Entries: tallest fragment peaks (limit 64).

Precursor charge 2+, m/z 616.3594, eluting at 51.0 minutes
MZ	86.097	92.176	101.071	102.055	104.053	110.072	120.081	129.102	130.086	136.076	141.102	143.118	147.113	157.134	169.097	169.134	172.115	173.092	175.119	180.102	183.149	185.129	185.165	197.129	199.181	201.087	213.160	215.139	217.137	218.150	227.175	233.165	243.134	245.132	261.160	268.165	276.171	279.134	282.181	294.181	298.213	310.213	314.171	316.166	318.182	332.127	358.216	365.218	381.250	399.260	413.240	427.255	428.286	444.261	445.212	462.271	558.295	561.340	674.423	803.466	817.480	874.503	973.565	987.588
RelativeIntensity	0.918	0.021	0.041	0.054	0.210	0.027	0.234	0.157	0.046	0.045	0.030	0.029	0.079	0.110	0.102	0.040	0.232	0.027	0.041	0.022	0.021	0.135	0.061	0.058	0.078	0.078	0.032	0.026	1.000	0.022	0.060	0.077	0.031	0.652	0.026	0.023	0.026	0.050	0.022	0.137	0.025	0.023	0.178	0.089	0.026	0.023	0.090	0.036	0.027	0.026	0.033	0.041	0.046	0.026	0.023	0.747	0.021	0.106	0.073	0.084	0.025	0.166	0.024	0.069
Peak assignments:
m/z 147.113: y1
m/z 294.181: y2
m/z 365.218: y3
m/z 462.271: y4
m/z 561.340: y5
m/z 674.423: y6
m/z 803.466: y7
m/z 874.503: y8
m/z 987.588: y9
m/z 245.132: b2
m/z 358.216: b3
m/z 558.295: b5
m/z 129.102: y1-H2O
m/z 130.086: y1-NH3
m/z 276.171: y2-H2O
m/z 444.261: y4-H2O
m/z 217.137: a2
m/z 141.102: PA-CO internal
m/z 157.134: IA-CO internal
m/z 169.097: PA internal
m/z 169.134: VP-CO internal
m/z 173.092: AE-CO internal
m/z 185.129: IA internal
m/z 185.165: IV-CO internal
m/z 197.129: VP internal
m/z 199.181: LI-CO internal
m/z 201.087: AE internal
m/z 213.160: IV internal
m/z 215.139: EI-CO internal
m/z 227.175: LI internal
m/z 243.134: EI internal
m/z 268.165: VPA internal
m/z 298.213: LIA internal
m/z 310.213: IVP internal
m/z 314.171: IAE internal
m/z 316.166: PAF internal
m/z 381.250: IVPA internal
m/z 413.240: AEIV internal
m/z 427.255: LIAE internal
m/z 86.097: imm L/I
m/z 102.055: imm E
m/z 104.053: imm M
m/z 120.081: imm F
Top hit: MLIAEIVPAFK
Estimated confidence: 0.99
Also possible: -
PTMs: none; Formula: C59H98N12O14S; Calculated monoisotopic mass: 1230.7046 Da; Precursor mass error: -0.3 ppm; Backbone bonds with an ion: 9 of 10; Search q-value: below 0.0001; Protein: Ascorbate-specific PTS system EIIC component (VSAL_II0824, B6ES92); Taxon: Aliivibrio salmonicida

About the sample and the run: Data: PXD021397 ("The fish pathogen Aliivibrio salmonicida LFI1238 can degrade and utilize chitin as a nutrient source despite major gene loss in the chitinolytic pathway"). The sample was sourced from Aliivibrio salmonicida LFI1238. Conditions of this sample: strain: LFI1238; medium: minimal medium with 1% beta-chitin as sole carbon source; time: mid-exponential phase. Proteins were proteolysed with trypsin. The spectra come from Q Exactive, and fragmentation was by HCD.